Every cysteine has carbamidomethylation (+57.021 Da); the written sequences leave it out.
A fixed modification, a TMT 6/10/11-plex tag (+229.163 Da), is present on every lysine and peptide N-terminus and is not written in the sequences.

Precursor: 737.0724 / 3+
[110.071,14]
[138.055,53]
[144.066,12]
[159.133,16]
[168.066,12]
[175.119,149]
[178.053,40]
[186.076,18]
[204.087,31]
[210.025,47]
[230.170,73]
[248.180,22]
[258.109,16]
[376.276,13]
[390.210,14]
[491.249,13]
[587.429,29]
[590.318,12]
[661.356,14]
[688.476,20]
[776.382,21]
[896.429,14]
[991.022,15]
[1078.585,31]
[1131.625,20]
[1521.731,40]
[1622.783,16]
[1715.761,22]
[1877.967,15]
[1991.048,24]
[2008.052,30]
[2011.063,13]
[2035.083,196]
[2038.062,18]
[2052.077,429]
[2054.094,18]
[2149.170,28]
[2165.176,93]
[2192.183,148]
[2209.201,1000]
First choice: KTPCGEGSKTWDR
Probability: 90%
PTMs: only the fixed ones
Elemental formula: C87[13C]12H160N23[15N]3O28S
Calculated monoisotopic mass: 2208.1930 Da
Cleavages seen: 4 of 12
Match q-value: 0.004
From protein: Small ribosomal subunit protein uS10 (RPS20, P60866)
Location: 67-79
Species: Homo sapiens
Explained peaks: 175.119: y1 +R, 1078.585: y7, 1521.731: y11, 1622.783: y12 +T, 587.429: b1 +K, 688.476: b2 +T, 1131.625: b6, 2035.083: b12, 2209.201: prec, 230.170: intact tag

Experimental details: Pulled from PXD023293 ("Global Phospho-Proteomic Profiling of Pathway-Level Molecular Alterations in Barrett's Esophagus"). The sample derives from Homo sapiens. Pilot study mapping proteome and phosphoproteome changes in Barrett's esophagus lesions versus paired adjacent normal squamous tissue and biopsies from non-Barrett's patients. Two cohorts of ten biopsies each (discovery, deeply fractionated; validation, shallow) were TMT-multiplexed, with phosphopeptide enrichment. The protease used was trypsin. The instrument used was Q Exactive HF-X. Fragment peaks have been charge-reduced to 1+ wherever their charge could be determined.